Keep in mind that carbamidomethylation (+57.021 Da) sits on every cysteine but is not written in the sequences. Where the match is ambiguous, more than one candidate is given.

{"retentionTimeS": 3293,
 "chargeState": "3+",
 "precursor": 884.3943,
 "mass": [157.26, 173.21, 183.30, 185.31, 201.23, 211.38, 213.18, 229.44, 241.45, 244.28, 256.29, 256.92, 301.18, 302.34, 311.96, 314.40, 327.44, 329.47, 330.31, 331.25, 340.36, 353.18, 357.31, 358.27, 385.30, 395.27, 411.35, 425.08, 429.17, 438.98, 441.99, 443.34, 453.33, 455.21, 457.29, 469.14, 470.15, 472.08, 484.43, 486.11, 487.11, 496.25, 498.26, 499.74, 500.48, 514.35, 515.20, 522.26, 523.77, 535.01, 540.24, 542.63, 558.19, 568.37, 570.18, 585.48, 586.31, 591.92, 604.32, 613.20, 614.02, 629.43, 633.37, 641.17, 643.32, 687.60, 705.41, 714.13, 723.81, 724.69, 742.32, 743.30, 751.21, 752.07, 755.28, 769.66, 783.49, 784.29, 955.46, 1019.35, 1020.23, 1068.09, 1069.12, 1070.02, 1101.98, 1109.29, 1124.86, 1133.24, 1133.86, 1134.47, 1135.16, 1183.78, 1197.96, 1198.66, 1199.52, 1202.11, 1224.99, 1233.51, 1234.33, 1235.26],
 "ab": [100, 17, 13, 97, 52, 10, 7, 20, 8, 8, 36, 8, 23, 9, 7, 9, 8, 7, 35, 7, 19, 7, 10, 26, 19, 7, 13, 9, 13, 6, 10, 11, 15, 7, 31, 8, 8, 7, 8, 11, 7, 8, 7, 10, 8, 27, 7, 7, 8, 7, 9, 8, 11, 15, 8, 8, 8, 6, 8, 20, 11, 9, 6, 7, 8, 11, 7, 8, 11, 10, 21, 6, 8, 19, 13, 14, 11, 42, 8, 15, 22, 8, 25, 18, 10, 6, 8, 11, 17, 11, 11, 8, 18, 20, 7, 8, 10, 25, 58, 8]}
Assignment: ALAEEVEVQDGPNDDGEMFM(+15.99)RPGK via the M+1 peak - moderate, 70%; or ALAEEVEVQ(+0.98)DGPNDDGEMFM(+15.99)RPGK - very low, 10%; or ALAEEVEVQDGPN(+0.98)DDGEMFM(+15.99)RPGK - very low, 5%; or another sequence or form - very low, 15%
From protein: Cytochrome c1, heme protein, mitochondrial (Cyc1, Q9D0M3) | Organism: Mus musculus | Precursor neutral mass: 2650.161 Da (M+1 peak)
Assignments (best match): a2 = 157.26; b2 = 185.31; y4²⁺ = 229.44; b3 = 256.29; y3 = 301.18; b4 = 385.30; y7²⁺ = 441.99; y4 = 457.29; b5-H2O = 496.25; b5 = 514.35; b5+i = 515.20; y9²⁺ = 535.01; y5 = 604.32; b6 = 613.20; b6+i = 614.02; b7 = 742.32; b7+i = 743.30; y13²⁺ = 755.28; y14²⁺ = 784.29; y18²⁺ = 1019.35; y19²⁺ = 1069.12; y20²⁺ = 1133.86; y21²⁺ = 1197.96; y22²⁺ = 1233.51

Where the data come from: Sample organism: Mus musculus. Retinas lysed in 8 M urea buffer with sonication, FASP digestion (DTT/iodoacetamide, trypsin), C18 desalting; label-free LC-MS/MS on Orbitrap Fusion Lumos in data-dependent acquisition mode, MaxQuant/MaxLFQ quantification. Sample conditions: material: retina; genotype: RhoP23H/WT heterozygous; health: retinitis pigmentosa model (autosomal dominant). Proteolysis: trypsin. Mass spectrometer Orbitrap Fusion Lumos, fragmentation HCD. Fragment masses are of low resolution, good to about 0.5 m/z.